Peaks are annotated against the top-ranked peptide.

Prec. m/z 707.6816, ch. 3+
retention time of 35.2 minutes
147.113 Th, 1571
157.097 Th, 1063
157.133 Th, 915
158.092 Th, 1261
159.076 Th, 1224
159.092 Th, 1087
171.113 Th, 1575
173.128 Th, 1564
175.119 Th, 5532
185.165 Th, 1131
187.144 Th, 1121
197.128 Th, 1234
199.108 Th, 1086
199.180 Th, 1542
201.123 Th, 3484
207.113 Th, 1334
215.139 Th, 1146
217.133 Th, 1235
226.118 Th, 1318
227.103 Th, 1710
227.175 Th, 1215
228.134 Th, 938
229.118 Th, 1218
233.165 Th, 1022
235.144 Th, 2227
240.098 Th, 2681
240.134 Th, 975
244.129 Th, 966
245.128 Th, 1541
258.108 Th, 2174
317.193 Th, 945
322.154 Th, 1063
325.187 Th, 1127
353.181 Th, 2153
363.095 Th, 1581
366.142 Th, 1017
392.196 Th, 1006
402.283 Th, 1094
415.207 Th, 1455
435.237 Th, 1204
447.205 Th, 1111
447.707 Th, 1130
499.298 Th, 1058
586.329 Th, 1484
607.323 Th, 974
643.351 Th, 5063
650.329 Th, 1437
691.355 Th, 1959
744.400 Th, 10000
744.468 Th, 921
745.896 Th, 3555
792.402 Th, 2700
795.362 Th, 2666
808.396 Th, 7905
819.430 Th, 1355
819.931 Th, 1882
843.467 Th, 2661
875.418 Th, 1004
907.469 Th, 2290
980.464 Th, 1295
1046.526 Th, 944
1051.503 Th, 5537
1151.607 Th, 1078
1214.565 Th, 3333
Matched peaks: 175.119 = y1+ +R | 322.154 = y2+ +M(+15.99) | 435.237 = y3+ +L | 650.329 = y5+ +SQ | 808.396 = y7+ +TG | 907.469 = y8+ +V | 157.097 = b3++ +KSP | 607.323 = b5+ +FF | 980.464 = b9+ | 1051.503 = b10+ +A | 1214.565 = b11+ +Y | 158.092 = y1-NH3+ | 499.298 = y4-CH4SO+ | 586.329 = y5-CH4SO+ | 643.351 = y6-CH4SO+ | 744.400 = y7-CH4SO+ | 843.467 = y8-CH4SO+ | 199.108 = b2-NH3+ | 392.196 = internal-PFF
Likeliest peptide: KSPFFMNAGAYVTGSQLM(+15.99)R
Est. probability: 99%
Monoisotopic mass: 2120.0183 Da | Error: +2.2 ppm | Intensity explained: 45% | Bond coverage: 10 of 18 | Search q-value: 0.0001 | Observed mass: 2120.023 Da

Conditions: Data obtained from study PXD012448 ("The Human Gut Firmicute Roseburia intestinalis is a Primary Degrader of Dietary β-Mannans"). Sample origin: Roseburia intestinalis L1-82. Recorded for this sample: strain: L1-82; genome: PRJNA30005; medium: YCFA with 0.5% glucose; time: mid-exponential phase. The enzyme used for digestion was trypsin. The instrument in this experiment was Q Exactive; ions were fragmented by HCD.